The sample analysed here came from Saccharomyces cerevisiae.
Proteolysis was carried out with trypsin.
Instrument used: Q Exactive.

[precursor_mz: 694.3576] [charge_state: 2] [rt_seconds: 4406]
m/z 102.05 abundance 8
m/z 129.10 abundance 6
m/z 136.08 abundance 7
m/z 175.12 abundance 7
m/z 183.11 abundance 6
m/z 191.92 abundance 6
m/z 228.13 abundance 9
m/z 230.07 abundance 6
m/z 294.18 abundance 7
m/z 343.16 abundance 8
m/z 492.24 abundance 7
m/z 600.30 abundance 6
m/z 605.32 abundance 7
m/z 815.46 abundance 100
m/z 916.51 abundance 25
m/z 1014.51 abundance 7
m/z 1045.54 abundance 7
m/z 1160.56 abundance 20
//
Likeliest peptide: LNDETPIITSER
Probability correct: 99%
Mods: none | Elemental formula: C58H98N16O23 | Theoretical neutral mass: 1386.6991 Da | Mass error: +1.1 ppm | Explained intensity: 82% | Bonds covered: 7 of 11 | Protein: F-box protein SKP2 (SKP2, P42843) | Position in protein: 195-206 | Taxon: Saccharomyces cerevisiae | Observed mass: 1386.701 Da | Residues whose order the peaks leave open: L1-N2, P6-I7, T9-E11
Peak assignments: 815.46 is y7 | 916.51 is y8 | 1160.56 is y10 | 228.13 is b2 | 102.05 is Imm-E | 343.16 is b3 | 1045.54 is y9 | 605.32 is y5 | 175.12 is y1 | 492.24 is y4 | 230.07 is internal ND